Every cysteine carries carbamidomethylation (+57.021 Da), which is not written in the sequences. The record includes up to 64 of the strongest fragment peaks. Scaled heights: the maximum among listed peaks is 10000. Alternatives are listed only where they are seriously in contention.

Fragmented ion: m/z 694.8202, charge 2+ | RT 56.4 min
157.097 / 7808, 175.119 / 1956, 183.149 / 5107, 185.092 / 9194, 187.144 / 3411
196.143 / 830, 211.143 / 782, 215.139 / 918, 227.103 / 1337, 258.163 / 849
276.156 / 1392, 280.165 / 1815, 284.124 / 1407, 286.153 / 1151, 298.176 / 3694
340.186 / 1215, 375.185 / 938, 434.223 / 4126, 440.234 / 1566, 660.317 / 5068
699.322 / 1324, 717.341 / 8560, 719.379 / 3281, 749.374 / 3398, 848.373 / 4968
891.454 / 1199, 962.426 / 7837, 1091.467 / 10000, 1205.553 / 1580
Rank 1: SPIENMGPEGTEK (very strong, 99%)
Mods: none | Calculated monoisotopic mass: 1387.6289 Da | Precursor error: -2.2 ppm | Share of listed intensity explained: 78% | Cleavages seen: 8 of 12 | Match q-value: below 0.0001 | Source protein: Bordetella uptake gene family protein (SPO1073, Q5LUI1) | Protein positions: 287-299 | Taxon: Ruegeria pomeroyi | Order not fixed by the main ion series: S1-P2, P8-E9, G10-T11, E12-K13
Fragment annotation:
157.097 / 7808 = a2+, 175.119 / 1956 = unknown, 183.149 / 5107 = internal PI-CO, 185.092 / 9194 = b2+, 187.144 / 3411 = unknown
196.143 / 830 = unknown, 211.143 / 782 = internal PI, 215.139 / 918 = unknown, 227.103 / 1337 = internal PE, 258.163 / 849 = unknown
276.156 / 1392 = y2+, 280.165 / 1815 = b3-H2O+, 284.124 / 1407 = internal GPE, 286.153 / 1151 = unknown, 298.176 / 3694 = b3+
340.186 / 1215 = internal PIE, 375.185 / 938 = unknown, 434.223 / 4126 = y4+, 440.234 / 1566 = unknown, 660.317 / 5068 = y6+
699.322 / 1324 = y7-H2O+, 717.341 / 8560 = y7+, 719.379 / 3281 = unknown, 749.374 / 3398 = unknown, 848.373 / 4968 = y8+
891.454 / 1199 = unknown, 962.426 / 7837 = y9+, 1091.467 / 10000 = y10+, 1205.553 / 1580 = unknown

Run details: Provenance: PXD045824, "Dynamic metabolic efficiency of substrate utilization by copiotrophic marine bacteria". Organisms in this study: Alteromonas macleodii and Ruegeria pomeroyi DSS-3. Recorded for this sample: strain: DSS-3; material: cells; medium: acetate. Cleavage enzyme: trypsin. The measurements were made on Orbitrap Fusion.